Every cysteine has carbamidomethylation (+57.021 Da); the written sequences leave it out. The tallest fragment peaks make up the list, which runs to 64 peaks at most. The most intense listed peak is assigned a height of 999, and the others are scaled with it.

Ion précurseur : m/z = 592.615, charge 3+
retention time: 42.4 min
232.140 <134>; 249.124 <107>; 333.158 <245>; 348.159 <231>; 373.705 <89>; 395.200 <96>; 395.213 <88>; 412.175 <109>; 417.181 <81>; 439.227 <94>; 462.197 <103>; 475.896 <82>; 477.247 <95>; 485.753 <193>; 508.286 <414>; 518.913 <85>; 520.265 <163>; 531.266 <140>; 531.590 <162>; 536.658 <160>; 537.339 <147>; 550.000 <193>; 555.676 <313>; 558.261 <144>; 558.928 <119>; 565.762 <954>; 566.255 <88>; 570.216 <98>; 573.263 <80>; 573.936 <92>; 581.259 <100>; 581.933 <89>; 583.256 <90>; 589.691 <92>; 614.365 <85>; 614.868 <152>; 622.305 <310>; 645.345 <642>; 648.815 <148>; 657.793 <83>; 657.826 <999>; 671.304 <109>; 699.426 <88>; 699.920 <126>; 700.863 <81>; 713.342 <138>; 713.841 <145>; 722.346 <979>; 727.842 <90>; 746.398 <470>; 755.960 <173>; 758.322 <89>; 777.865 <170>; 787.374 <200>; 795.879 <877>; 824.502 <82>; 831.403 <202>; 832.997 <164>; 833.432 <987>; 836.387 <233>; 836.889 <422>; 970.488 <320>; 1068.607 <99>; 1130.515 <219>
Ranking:
1. NAFEALCHSTHLYGR: very high, 99%
Calculated monoisotopic mass: 1774.8209 Da
Intensity explained: 64%
Residues the ladder does not order: G14-R15
Peak annotations:
232.140 <134> = y2; 249.124 <107> = none; 333.158 <245> = b3; 348.159 <231> = internal AFE; 373.705 <89> = y6^2; 395.200 <96> = y3; 395.213 <88> = none; 412.175 <109> = none; 417.181 <81> = none; 439.227 <94> = none; 462.197 <103> = b4; 475.896 <82> = none; 477.247 <95> = none; 485.753 <193> = y8^2; 508.286 <414> = y4; 518.913 <85> = none; 520.265 <163> = none; 531.266 <140> = none; 531.590 <162> = none; 536.658 <160> = none; 537.339 <147> = none; 550.000 <193> = none; 555.676 <313> = none; 558.261 <144> = none; 558.928 <119> = none; 565.762 <954> = y9^2; 566.255 <88> = b10^2; 570.216 <98> = none; 573.263 <80> = none; 573.936 <92> = none; 581.259 <100> = none; 581.933 <89> = none; 583.256 <90> = none; 589.691 <92> = none; 614.365 <85> = none; 614.868 <152> = none; 622.305 <310> = y10^2; 645.345 <642> = y5; 648.815 <148> = y11-H2O^2; 657.793 <83> = none; 657.826 <999> = y11^2; 671.304 <109> = none; 699.426 <88> = none; 699.920 <126> = none; 700.863 <81> = none; 713.342 <138> = y12-H2O^2; 713.841 <145> = y12-NH3^2; 722.346 <979> = y12^2; 727.842 <90> = none; 746.398 <470> = y6; 755.960 <173> = none; 758.322 <89> = none; 777.865 <170> = none; 787.374 <200> = y13-NH3^2; 795.879 <877> = y13^2; 824.502 <82> = none; 831.403 <202> = y14^2; 832.997 <164> = none; 833.432 <987> = y7; 836.387 <233> = none; 836.889 <422> = none; 970.488 <320> = y8; 1068.607 <99> = none; 1130.515 <219> = y9

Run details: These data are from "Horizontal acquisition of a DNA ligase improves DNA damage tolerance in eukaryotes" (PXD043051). Organism(s): Adineta vaga. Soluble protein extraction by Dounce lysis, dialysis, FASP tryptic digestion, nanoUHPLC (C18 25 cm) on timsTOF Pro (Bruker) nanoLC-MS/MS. Experimental condition: material: whole animal soluble protein extract. The proteins were cleaved with trypsin. Mass spectrometer used: timsTOF Pro.